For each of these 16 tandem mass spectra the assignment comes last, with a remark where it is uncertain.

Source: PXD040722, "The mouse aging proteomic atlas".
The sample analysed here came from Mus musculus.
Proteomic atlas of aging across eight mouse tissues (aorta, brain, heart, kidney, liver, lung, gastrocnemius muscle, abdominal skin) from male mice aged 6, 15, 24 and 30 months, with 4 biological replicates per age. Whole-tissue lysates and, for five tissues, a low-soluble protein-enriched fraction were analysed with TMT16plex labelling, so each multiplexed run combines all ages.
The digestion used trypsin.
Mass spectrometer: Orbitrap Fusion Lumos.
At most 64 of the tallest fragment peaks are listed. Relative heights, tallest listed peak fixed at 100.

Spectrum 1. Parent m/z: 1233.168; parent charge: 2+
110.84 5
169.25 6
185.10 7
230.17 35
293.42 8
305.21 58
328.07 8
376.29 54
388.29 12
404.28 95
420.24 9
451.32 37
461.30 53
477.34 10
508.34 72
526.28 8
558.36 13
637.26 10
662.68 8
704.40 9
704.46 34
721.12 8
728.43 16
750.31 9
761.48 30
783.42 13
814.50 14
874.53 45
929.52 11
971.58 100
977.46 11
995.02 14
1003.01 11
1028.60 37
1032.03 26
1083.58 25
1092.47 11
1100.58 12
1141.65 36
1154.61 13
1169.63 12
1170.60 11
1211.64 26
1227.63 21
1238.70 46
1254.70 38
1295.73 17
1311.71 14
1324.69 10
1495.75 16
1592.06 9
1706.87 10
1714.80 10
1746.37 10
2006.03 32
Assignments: 451.32 y1 +K[TMTpro] | 508.34 y2 +G | 704.46 y4 +PV | 761.48 y5 +G | 874.53 y6 +P[Oxidation] | 971.58 y7 +P | 1028.60 y8 +G | 1141.65 y9 +P[Oxidation] | 1254.70 y10 +P[Oxidation] | 1311.71 y11 +G | 1003.01 y19++ | 404.28 b1 +[TMTpro]-V | 461.30 b2 +G | 558.36 b3 +P | 728.43 b5 +P[Oxidation]G | 1083.58 b9 | 1154.61 b10 +A | 1211.64 b11 +G | 1324.69 b12 +P[Oxidation] | 376.29 a1 | 305.21 cleaved tag
Candidate: [TMTpro]-VGPP[Oxidation]GPSGNAGP[Oxidation]P[Oxidation]GPP[Oxidation]GPVGK[TMTpro], 70%
Measured neutral mass: 2464.321 Da

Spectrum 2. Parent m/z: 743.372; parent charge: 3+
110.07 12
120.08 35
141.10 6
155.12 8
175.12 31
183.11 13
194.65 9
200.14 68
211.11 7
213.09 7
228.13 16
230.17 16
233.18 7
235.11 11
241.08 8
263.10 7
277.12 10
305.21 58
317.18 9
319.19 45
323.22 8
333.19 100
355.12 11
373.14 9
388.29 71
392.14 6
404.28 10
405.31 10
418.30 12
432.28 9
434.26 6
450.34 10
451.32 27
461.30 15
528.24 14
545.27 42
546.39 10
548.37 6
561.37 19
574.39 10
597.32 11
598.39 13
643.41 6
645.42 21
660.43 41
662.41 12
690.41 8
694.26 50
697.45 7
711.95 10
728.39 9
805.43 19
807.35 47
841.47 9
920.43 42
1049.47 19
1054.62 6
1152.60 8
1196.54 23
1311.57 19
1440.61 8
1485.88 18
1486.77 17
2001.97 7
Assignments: 175.12 y1 +R | 333.19 y3 +GT | 545.27 y5 +PD | 694.26 y6 +C[+45.9877] | 807.35 y7 +L | 920.43 y8 +L | 1049.47 y9 +E | 1196.54 y10 +F | 1311.57 y11 +D | 1440.61 y12 +E | 228.13 b2 +NL | 660.43 b3 +K[+304.2071] | 528.24 y5-NH3 | 211.11 b2-NH3 | 643.41 b3-NH3 | 200.14 a2 | 213.09 int(PD) | 235.11 int(DF-CO) | 263.10 int(DF) | 277.12 int(FE) | 355.12 int(QED-H2O) | 373.14 int(QED) | 392.14 int(EDF) | 546.39 int(LK[+304.2071]) | 561.37 int(K[+304.2071]Q) | 690.41 int(K[+304.2071]QE) | 805.43 int(K[+304.2071]QED) | 120.08 immonium F | 305.21 cleaved tag
Candidate: NLK[+304.2071]QEDFELLC[+45.9877]PDGTR, 90%
Measured neutral mass: 2227.094 Da

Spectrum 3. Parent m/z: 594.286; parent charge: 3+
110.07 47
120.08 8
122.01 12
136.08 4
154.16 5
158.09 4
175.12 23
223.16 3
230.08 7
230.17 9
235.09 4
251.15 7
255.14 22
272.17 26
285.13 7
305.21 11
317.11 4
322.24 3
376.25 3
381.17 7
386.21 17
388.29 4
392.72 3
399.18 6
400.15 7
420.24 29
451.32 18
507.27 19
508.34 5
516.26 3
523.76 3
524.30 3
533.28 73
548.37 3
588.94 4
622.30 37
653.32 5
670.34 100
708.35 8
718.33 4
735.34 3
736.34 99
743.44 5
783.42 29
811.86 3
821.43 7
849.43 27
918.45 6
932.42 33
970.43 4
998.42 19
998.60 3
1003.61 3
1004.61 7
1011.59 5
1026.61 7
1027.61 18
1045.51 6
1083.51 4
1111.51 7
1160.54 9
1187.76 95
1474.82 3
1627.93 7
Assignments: 175.12 y1 +R | 272.17 y2 +P | 386.21 y3 +N | 533.28 y4 +F | 670.34 y5 +H | 783.42 y6 +L | 932.42 y7 +C[+45.9877] | 1045.51 y8 +L | 420.24 b1 +[+304.2071]-D | 507.27 b2 +S | 622.30 b3 +N[+0.9840] | 736.34 b4 +N | 849.43 b5 +L | 998.42 b6 +C[+45.9877] | 1111.51 b7 +L | 158.09 y1-NH3 | 255.14 y2-NH3 | 653.32 y5-NH3 | 718.33 b4-H2O | 708.35 a4 | 821.43 a5 | 970.43 a6 | 1083.51 a7 | 223.16 int(LH-CO) | 230.08 int(N[+0.9840]N) | 251.15 int(LH) | 285.13 int(HF) | 317.11 int(SN[+0.9840]N) | 399.18 int(HFN) | 400.15 int(C[+45.9877]LH) | 110.07 immonium H | 120.08 immonium F | 305.21 cleaved tag
Candidate: [+304.2071]-DSN[+0.9840]NLC[+45.9877]LHFNPR, 85%
Measured neutral mass: 1779.836 Da

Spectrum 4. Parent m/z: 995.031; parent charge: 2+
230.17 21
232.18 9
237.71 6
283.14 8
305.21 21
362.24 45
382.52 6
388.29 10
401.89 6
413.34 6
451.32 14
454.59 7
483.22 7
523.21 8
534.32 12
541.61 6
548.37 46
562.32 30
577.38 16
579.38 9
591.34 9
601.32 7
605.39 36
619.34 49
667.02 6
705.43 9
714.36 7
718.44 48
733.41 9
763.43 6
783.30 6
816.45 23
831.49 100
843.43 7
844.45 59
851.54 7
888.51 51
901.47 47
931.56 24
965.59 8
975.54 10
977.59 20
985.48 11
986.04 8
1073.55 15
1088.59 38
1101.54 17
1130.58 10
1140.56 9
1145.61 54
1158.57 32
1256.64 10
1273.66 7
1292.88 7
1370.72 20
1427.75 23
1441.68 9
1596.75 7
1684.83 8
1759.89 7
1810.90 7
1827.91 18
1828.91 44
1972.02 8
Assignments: 451.32 y1 +K[TMTpro] | 548.37 y2 +P | 605.39 y3 +G | 718.44 y4 +P[Oxidation] | 831.49 y5 +P[Oxidation] | 888.51 y6 +G | 975.54 y7 +S | 1088.59 y8 +P[Oxidation] | 1145.61 y9 +G | 1273.66 y10 +Q | 1370.72 y11 +P | 1427.75 y12 +G | 362.24 b1 +[TMTpro]-G | 562.32 b3 +P[Oxidation]S | 619.34 b4 +G | 844.45 b6 +PQ | 901.47 b7 +G | 1101.54 b9 +P[Oxidation]S | 1158.57 b10 +G | 1441.68 b13 +P[Oxidation]P[Oxidation]G | 1256.64 y10-NH3 | 601.32 b4-H2O | 1140.56 b10-H2O | 534.32 a3 | 591.34 a4 | 816.45 a6 | 1073.55 a9 | 1130.58 a10 | 283.14 int(GPQ) | 483.22 int(P[Oxidation]SGPQ) | 305.21 cleaved tag
Candidate: [TMTpro]-GP[Oxidation]SGPQGP[Oxidation]SGP[Oxidation]P[Oxidation]GPK[TMTpro], 75%
Measured neutral mass: 1988.047 Da

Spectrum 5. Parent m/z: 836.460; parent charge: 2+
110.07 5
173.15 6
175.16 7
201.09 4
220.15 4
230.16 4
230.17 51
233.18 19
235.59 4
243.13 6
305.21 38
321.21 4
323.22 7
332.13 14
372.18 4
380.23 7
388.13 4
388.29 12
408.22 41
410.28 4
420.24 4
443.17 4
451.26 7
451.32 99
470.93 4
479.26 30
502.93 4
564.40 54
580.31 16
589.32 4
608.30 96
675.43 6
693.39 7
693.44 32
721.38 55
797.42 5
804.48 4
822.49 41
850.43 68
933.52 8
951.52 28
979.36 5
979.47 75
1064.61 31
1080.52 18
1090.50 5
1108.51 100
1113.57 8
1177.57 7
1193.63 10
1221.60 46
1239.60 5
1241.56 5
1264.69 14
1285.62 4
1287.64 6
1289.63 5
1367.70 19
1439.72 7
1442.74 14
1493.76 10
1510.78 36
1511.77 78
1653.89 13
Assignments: 451.32 y1 +K[+304.2071] | 564.40 y2 +L | 693.44 y3 +E | 822.49 y4 +E | 951.52 y5 +E | 1064.61 y6 +L | 1264.69 y8 +AE | 408.22 b1 +[+304.2071]-C | 479.26 b2 +A | 608.30 b3 +E | 721.38 b4 +L | 850.43 b5 +E | 979.47 b6 +E | 1108.51 b7 +E | 1221.60 b8 +L | 675.43 y3-H2O | 804.48 y4-H2O | 933.52 y5-H2O | 1090.50 b7-H2O | 380.23 a1 | 451.26 a2 | 580.31 a3 | 693.39 a4 | 1080.52 a7 | 201.09 int(AE) | 243.13 int(EL) | 372.18 int(ELE) | 388.13 int(EEE) | 305.21 cleaved tag
Candidate: [+304.2071]-CAELEEELK[+304.2071], 90%
Measured neutral mass: 1670.905 Da

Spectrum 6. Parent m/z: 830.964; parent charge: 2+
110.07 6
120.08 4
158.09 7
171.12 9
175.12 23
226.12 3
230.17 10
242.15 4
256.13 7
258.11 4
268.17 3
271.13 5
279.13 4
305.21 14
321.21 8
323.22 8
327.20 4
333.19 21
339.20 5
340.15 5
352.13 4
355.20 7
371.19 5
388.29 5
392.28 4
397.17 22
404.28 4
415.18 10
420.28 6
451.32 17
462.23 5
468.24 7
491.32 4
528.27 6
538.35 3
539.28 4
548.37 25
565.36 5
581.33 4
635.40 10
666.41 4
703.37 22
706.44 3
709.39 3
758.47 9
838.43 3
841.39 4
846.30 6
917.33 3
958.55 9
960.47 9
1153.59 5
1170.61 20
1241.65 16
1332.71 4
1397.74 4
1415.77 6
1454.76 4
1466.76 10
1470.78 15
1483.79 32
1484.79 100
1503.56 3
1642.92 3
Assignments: none made
Candidate: unassigned
Measured neutral mass: 1659.913 Da

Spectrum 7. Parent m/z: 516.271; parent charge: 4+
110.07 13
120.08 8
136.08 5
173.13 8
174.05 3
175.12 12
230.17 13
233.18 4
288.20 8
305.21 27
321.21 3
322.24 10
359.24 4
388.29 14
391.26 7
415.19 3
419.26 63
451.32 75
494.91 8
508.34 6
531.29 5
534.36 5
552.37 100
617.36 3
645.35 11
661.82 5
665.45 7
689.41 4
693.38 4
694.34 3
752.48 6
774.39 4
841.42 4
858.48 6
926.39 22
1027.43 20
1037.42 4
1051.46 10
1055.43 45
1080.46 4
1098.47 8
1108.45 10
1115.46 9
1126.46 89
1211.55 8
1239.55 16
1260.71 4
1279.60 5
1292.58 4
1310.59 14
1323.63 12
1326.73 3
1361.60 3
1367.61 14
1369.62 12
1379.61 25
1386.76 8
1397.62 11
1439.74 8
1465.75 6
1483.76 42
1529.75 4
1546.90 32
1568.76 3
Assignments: 451.32 y1 +K[TMTpro] | 552.37 y2 +T | 665.45 y3 +I | 752.48 y4 +S | 419.26 b1 +[TMTpro]-N | 645.35 b3 +PE | 926.39 b5 +E[Cation:Ca]N | 1055.43 b6 +E | 1126.46 b7 +A | 1239.55 b8 +I | 1310.59 b9 +A | 1397.62 b10 +S | 534.36 y2-H2O | 1037.42 b6-H2O | 1108.45 b7-H2O | 1292.58 b9-H2O | 1379.61 b10-H2O | 391.26 a1 | 617.36 a3 | 1027.43 a6 | 1098.47 a7 | 1211.55 a8 | 1369.62 a10 | 305.21 cleaved tag
Candidate: [TMTpro]-NPEENEAIASITK[TMTpro] with a calcium ion in place of two protons (+37.947 Da) (unlocalised), 90%
Measured neutral mass: 2061.055 Da

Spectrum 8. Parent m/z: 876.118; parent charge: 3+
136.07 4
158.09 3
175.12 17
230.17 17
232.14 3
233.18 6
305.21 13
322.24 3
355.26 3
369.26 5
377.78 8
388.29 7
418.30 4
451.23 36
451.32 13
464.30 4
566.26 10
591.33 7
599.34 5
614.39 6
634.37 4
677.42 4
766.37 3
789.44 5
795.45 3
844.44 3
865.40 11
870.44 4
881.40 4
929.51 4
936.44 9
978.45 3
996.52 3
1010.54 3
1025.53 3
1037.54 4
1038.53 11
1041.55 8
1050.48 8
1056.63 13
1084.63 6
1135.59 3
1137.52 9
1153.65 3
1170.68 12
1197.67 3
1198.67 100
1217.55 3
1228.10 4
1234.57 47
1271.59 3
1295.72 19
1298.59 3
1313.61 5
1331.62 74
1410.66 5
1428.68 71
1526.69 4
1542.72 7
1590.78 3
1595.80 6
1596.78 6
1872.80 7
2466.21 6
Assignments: 175.12 y1 +R | 451.23 y3 +FE | 566.26 y4 +D | 865.40 y7 +GLE | 936.44 y8 +A | 1050.48 y9 +N | 1137.52 y10 +S | 1234.57 y11 +P | 1331.62 y12 +P | 1428.68 y13 +P | 1542.72 y14 +N | 369.26 b1++ +[TMTpro]-K[TMTpro] | 1084.63 b3 +W[Dioxidation]E | 1198.67 b4 +N | 1295.72 b5 +P | 158.09 y1-NH3 | 1217.55 y11-NH3 | 1313.61 y12-H2O | 1410.66 y13-H2O | 1872.80 y16-NH3 | 591.33 b4-NH3++ | 1056.63 a3 | 1170.68 a4 | 870.44 p-NH3+++ | 305.21 cleaved tag
Candidate: [TMTpro]-K[TMTpro]W[Dioxidation]ENPPPSNAGLEDFER, 90%
Mods: a TMTpro tag on the N-terminus, a TMTpro tag on K1 and dioxidation on W2; Elemental formula: C104[13C]14H178N26[15N]4O37; Intensity explained: 72%; Measured neutral mass: 2625.332 Da; Order taken from the database: W2-E3, G11-E13, F15-E16

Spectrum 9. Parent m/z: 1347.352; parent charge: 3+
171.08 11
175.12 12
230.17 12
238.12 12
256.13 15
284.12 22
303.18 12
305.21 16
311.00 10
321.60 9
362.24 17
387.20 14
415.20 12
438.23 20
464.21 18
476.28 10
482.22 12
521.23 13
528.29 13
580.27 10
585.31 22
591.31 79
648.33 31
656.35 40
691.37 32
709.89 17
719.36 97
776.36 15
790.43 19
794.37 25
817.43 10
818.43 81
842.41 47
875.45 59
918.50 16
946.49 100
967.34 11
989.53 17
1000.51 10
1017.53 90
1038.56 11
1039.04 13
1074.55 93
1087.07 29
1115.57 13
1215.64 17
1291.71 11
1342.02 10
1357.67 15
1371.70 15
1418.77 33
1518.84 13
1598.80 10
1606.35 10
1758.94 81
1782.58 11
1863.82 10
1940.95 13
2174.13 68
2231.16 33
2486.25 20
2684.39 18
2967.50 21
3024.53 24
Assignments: none made
Candidate: none found
Measured neutral mass: 4039.034 Da

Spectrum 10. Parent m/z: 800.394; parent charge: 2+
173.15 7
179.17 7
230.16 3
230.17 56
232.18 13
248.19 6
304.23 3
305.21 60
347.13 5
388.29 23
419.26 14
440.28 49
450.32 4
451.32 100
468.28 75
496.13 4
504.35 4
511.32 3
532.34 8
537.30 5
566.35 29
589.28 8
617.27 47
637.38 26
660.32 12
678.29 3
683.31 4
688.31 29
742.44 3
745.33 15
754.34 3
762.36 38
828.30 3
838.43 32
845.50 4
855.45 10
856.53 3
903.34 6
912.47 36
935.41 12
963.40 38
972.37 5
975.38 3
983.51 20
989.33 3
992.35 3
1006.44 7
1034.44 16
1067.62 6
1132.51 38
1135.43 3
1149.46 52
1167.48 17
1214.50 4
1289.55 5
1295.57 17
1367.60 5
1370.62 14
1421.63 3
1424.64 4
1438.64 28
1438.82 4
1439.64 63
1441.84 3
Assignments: 451.32 y1 +K[+304.2071] | 566.35 y2 +D | 637.38 y3 +A | 855.45 y4 +W[+31.9898] | 912.47 y5 +G | 983.51 y6 +A | 1132.51 y7 +C[+45.9877] | 468.28 b1 +[+304.2071]-Y | 617.27 b2 +C[+45.9877] | 688.31 b3 +A | 745.33 b4 +G | 963.40 b5 +W[+31.9898] | 1034.44 b6 +A | 1149.46 b7 +D | 838.43 y4-NH3 | 440.28 a1 | 589.28 a2 | 660.32 a3 | 935.41 a5 | 1006.44 a6 | 347.13 int(AGW[+31.9898]) | 496.13 int(C[+45.9877]AGW[+31.9898]) | 305.21 cleaved tag
Candidate: [+304.2071]-YC[+45.9877]AGW[+31.9898]ADK[+304.2071], 40%
Measured neutral mass: 1598.773 Da

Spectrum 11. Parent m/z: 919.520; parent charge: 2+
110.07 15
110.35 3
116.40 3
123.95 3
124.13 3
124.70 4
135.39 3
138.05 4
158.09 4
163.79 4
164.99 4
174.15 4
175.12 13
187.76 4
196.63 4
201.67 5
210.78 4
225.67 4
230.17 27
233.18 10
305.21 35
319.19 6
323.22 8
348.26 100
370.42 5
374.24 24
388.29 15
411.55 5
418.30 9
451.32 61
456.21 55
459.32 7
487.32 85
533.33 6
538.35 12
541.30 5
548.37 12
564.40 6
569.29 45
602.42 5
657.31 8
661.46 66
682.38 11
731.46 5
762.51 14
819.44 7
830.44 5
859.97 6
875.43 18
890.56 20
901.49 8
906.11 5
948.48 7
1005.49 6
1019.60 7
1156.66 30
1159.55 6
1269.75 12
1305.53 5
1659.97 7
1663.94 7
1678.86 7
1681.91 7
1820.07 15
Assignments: 451.32 y1 +K[+304.2071] | 564.40 y2 +I | 661.46 y3 +P | 762.51 y4 +T | 890.56 y6 +GA | 1019.60 y7 +E | 1156.66 y8 +H | 1269.75 y9 +I | 456.21 b1 +[+304.2071]-C[+47.9847] | 569.29 b2 +L | 682.38 b3 +I | 819.44 b4 +H | 948.48 b5 +E | 1005.49 b6 +G | 541.30 a2 | 110.07 immonium H | 305.21 cleaved tag
Candidate: [+304.2071]-C[+47.9847]LIHEGATPIK[+304.2071], 40%
Measured neutral mass: 1837.025 Da

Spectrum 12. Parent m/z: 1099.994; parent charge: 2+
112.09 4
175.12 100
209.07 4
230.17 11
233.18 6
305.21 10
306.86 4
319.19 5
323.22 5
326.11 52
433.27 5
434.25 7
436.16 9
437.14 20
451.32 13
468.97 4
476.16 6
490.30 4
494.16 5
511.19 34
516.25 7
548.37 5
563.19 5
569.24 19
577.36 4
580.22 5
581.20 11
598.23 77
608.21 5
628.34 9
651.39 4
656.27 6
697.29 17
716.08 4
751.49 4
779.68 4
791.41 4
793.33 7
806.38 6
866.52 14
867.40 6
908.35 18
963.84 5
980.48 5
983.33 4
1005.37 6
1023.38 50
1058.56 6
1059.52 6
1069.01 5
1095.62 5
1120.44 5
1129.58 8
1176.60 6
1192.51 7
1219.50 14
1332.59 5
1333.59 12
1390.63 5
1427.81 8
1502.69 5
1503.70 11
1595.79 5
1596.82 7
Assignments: 175.12 y1 +R | 326.11 y2 +C[+47.9847] | 511.19 y4 +GQ | 598.23 y5 +S | 697.29 y6 +V | 867.40 y8 +GL | 980.48 y9 +L | 1176.60 y11 +PV | 569.24 b2 +[+304.2071]-C[+45.9877]D | 656.27 b3 +S | 793.33 b4 +H | 908.35 b5 +D | 1023.38 b6 +D | 1120.44 b7 +P | 1219.50 b8 +V | 1332.59 b9 +L | 1502.69 b11 +GL | 436.16 y3-H2O | 437.14 y3-NH3 | 494.16 y4-NH3 | 580.22 y5-H2O | 581.20 y5-NH3 | 1005.37 b6-H2O | 112.09 immonium R-NH3 | 305.21 cleaved tag
Candidate: [+304.2071]-C[+45.9877]DSHDDPVLGLVSGQC[+47.9847]R, 40%
Measured neutral mass: 2197.973 Da

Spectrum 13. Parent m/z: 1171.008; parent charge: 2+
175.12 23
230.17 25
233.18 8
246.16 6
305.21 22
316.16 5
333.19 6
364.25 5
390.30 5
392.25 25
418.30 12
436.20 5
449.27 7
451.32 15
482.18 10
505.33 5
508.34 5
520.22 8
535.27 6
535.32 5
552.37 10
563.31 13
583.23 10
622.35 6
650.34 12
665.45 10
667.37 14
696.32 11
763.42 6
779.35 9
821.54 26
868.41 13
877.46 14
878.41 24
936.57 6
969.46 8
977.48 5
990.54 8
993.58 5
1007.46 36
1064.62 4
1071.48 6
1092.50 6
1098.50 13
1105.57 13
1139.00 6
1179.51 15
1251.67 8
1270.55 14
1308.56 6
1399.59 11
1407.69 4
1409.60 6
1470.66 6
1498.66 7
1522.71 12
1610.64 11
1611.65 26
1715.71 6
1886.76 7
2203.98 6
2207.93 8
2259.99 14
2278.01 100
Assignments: 175.12 y1 +R | 246.16 y2 +A | 333.19 y3 +S | 482.18 y4 +C[+45.9877] | 583.23 y5 +T | 696.32 y6 +L | 392.25 b1 +[+304.2071]-S | 449.27 b2 +G | 563.31 b3 +N | 650.34 b4 +S | 868.41 b5 +W[+31.9898] | 969.46 b6 +T | 1098.50 b7 +E | 1270.55 b9 +GD | 1399.59 b10 +E | 1498.66 b11 +V | 316.16 y3-NH3 | 779.35 y7-CH4SO | 1007.46 y9-CH4SO | 1179.51 y11-CH4SO | 1308.56 y12-CH4SO | 1409.60 y13-CH4SO | 364.25 a1 | 535.32 a3 | 622.35 a4 | 1470.66 a11 | 1139.00 p-CH4SO++ | 305.21 cleaved tag
Candidate: [+304.2071]-SGNSW[+31.9898]TEGDEVM[+15.9949]LTC[+45.9877]SAR, 40%
Measured neutral mass: 2340.001 Da

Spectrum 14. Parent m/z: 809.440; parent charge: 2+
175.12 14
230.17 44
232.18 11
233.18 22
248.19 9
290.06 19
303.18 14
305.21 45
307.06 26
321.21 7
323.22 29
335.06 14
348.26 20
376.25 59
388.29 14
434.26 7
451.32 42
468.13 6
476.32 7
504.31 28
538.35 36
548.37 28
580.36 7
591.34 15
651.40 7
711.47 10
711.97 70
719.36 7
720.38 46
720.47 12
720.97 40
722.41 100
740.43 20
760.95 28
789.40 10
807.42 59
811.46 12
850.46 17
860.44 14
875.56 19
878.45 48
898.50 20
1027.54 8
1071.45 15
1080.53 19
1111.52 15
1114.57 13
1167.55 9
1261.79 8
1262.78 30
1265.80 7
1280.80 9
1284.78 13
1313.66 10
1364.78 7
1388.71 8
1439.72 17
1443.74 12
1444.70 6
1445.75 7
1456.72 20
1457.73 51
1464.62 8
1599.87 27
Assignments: 451.32 y1 +K[TMTpro] | 538.35 y2 +S | 740.43 y3 +W[Oxidation] | 811.46 y4 +A | 898.50 y5 +S | 1027.54 y6 +E | 1114.57 y7 +S | 376.25 b1 +[TMTpro]-A | 504.31 b2 +Q | 591.34 b3 +S | 720.38 b4 +E | 807.42 b5 +S | 878.45 b6 +A | 1080.53 b7 +W[Oxidation] | 1167.55 b8 +S | 722.41 y3-H2O | 789.40 b5-H2O | 860.44 b6-H2O | 348.26 a1 | 476.32 a2 | 850.46 a6 | 305.21 cleaved tag
Candidate: [TMTpro]-AQSESAW[Oxidation]SK[TMTpro], 90%
Mods: a TMTpro tag on the N-terminus, oxidation on W7 and a TMTpro tag on K9; Elemental formula: C58[13C]14H114N14[15N]4O23; Intensity explained: 47%; Measured neutral mass: 1616.865 Da; Order taken from the database: none

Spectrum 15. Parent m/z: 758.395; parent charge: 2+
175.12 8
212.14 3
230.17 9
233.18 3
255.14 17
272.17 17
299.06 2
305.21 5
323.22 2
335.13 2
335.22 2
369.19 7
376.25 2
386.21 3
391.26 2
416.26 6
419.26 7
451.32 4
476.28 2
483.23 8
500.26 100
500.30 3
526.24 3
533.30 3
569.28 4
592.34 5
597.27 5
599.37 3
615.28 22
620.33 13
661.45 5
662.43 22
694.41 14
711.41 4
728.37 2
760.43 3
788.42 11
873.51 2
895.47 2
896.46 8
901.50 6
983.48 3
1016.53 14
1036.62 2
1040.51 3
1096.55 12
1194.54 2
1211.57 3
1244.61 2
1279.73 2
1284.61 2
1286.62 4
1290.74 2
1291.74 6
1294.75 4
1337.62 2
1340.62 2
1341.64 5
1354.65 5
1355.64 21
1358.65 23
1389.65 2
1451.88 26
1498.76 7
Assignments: 175.12 y1 +R | 272.17 y2 +P | 386.21 y3 +N | 500.26 y4 +N | 615.28 y5 +N[Deamidated] | 728.37 y6 +L | 896.46 y8 +PA | 983.48 y9 +S | 1040.51 y10 +G | 419.26 b1 +[TMTpro]-N | 476.28 b2 +G | 533.30 b3 +G | 620.33 b4 +S | 788.42 b6 +PA | 901.50 b7 +L | 1016.53 b8 +N[Deamidated] | 1244.61 b10 +NN | 255.14 y2-NH3 | 369.19 y3-NH3 | 483.23 y4-NH3 | 391.26 a1 | 592.34 a4 | 760.43 a6 | 873.51 a7 | 305.21 cleaved tag
Candidate: [TMTpro]-NGGSPALN[Deamidated]NNPR, 99%
Mods: a TMTpro tag on the N-terminus and deamidation on N8; Elemental formula: C56[13C]7H103N19[15N]2O22; Intensity explained: 54%; Measured neutral mass: 1514.775 Da; Order taken from the database: P5-A6

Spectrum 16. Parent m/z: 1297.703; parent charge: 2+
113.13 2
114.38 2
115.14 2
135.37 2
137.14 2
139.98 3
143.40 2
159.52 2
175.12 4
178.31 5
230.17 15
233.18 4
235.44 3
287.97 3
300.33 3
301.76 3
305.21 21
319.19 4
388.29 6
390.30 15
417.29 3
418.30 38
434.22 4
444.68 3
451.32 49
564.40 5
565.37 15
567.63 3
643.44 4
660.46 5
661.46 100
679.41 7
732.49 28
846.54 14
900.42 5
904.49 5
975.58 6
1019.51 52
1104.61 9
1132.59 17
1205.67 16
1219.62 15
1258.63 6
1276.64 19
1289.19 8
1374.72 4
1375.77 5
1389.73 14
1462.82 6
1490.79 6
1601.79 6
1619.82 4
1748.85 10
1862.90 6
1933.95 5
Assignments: 451.32 y1 +K[TMTpro] | 564.40 y2 +L | 661.46 y3 +P | 732.49 y4 +A | 846.54 y5 +N | 975.58 y6 +E | 1104.61 y7 +E | 1205.67 y8 +T | 1375.77 y10 +GI | 1462.82 y11 +S | 418.30 b1 +[TMTpro]-I | 565.37 b2 +F | 679.41 b3 +N | 904.49 b6 +N[Ammonia-loss]GA | 1019.51 b7 +D | 1132.59 b8 +L | 1219.62 b9 +S | 1276.64 b10 +G | 1389.73 b11 +I | 1490.79 b12 +T | 1619.82 b13 +E | 1748.85 b14 +E | 1862.90 b15 +N | 1933.95 b16 +A | 643.44 y3-H2O | 1258.63 b10-H2O | 390.30 a1 | 1289.19 p-NH3++ | 305.21 cleaved tag
Candidate: [TMTpro]-IFNN[Ammonia-loss]GADLSGITEENAPLK[TMTpro], 70%
Measured neutral mass: 2593.391 Da